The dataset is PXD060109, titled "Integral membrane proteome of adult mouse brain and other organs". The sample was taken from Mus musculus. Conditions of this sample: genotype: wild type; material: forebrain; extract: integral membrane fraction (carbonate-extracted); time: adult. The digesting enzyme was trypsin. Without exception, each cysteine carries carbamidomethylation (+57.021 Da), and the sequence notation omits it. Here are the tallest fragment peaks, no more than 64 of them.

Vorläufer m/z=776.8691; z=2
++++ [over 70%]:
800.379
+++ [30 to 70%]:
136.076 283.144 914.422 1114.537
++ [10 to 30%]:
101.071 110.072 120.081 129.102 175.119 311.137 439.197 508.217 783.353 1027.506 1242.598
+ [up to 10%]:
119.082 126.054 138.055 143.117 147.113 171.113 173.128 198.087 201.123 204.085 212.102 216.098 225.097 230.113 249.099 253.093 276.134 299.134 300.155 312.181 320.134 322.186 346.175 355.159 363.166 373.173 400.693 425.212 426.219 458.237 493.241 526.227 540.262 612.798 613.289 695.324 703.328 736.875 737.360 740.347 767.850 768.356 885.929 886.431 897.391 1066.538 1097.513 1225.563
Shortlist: {"YFQSLNPYNNHR": "almost certain, 99%"}
Mods: none; Calculated mass: 1551.7219 Da; Error: +1.1 ppm; Matched intensity: 78%; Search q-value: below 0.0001; Taxon: Mus musculus; Residues the ladder does not order: Y1-F2
Interpreted peaks: 101.07 = imm. Q | 110.07 = imm. H | 120.08 = imm. F | 136.08 = imm. Y | 173.13 = internal-SL-CO | 175.12 = y1 | 198.09 = internal-QS-H2O | 201.12 = internal-SL | 212.10 = internal-NP | 216.10 = internal-QS | 276.13 = internal-FQ | 283.14 = a2 | 311.14 = b2 | 312.18 = y2 | 363.17 = internal-FQS | 400.69 = y6++ | 426.22 = y3 | 439.20 = b3 | 508.22 = b4-H2O | 526.23 = b4 | 540.26 = y4 | 612.80 = y10-H2O++ | 613.29 = y10-NH3++ | 703.33 = y5 | 768.36 = precursor-NH3++ | 783.35 = y6-NH3 | 800.38 = y6 | 897.39 = y7-NH3 | 914.42 = y7 | 1027.51 = y8 | 1097.51 = y9-NH3 | 1114.54 = y9 | 1225.56 = y10-NH3 | 1242.60 = y10